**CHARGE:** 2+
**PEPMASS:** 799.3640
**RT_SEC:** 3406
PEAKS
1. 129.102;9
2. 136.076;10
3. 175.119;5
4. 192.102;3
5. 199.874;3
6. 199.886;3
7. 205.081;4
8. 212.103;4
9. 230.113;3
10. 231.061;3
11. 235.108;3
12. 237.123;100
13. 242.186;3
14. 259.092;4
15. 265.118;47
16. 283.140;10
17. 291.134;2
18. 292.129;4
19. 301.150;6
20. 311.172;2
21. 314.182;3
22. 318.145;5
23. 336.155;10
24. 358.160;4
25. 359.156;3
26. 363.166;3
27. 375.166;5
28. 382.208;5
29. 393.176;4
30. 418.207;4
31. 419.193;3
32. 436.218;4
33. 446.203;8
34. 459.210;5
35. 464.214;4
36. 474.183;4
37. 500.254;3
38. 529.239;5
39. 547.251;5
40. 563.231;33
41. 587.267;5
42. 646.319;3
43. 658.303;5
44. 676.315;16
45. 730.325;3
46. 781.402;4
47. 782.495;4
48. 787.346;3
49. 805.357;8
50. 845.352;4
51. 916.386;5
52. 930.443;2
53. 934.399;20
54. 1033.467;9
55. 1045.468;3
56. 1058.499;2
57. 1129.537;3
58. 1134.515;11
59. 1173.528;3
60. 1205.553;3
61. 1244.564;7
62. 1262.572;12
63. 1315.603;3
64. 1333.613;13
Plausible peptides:
  TYAGATVEEIKDDDA, 0.99
PTMs: none
Precursor mass error: -1.3 ppm
Share of listed intensity explained: 81%
Cleavages seen: 10 of 14
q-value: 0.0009
Taxon: Phaffia rhodozyma
Ion assignments: 237.12 -> a2, 265.12 -> b2, 563.23 -> y5, 934.40 -> y8, 676.32 -> y6, 1333.61 -> y13, 1262.57 -> y12, 1134.52 -> y10, 336.16 -> b3, 136.08 -> immonium Y, 1033.47 -> y9, 805.36 -> y7, 446.20 -> b5-H2O, 1244.56 -> y12-H2O, 301.15 -> int AGAT, 459.21 -> int TVEE, 916.39 -> y8-H2O, 658.30 -> y6-H2O, 547.25 -> b6-H2O, 375.17 -> b4-H2O, 318.15 -> b3-H2O, 393.18 -> b4, 292.13 -> int YAG, 474.18 -> int KDDD, 212.10 -> int GAT-H2O, 436.22 -> a5, 205.08 -> y2, 464.21 -> b5, 259.09 -> int EE, 358.16 -> int VEE, 1205.55 -> y11, 242.19 -> int IK, 1315.60 -> y13-H2O, 235.11 -> int YA, 646.32 -> b7-H2O, 230.11 -> int GAT, 231.06 -> int DD, 363.17 -> int YAGA, 787.35 -> y7-H2O, 359.16 -> int KDD

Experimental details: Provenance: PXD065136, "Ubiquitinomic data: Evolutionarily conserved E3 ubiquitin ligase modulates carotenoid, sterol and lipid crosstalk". The sample was obtained from Phaffia rhodozyma. Experimental condition: strain: CBS 6938; material: cells; time: 12 h culture; extract: K-ε-GG ubiquitin remnant peptide enrichment. The digest was prepared with trypsin. Instrument = Q Exactive HF-X; fragmentation = HCD.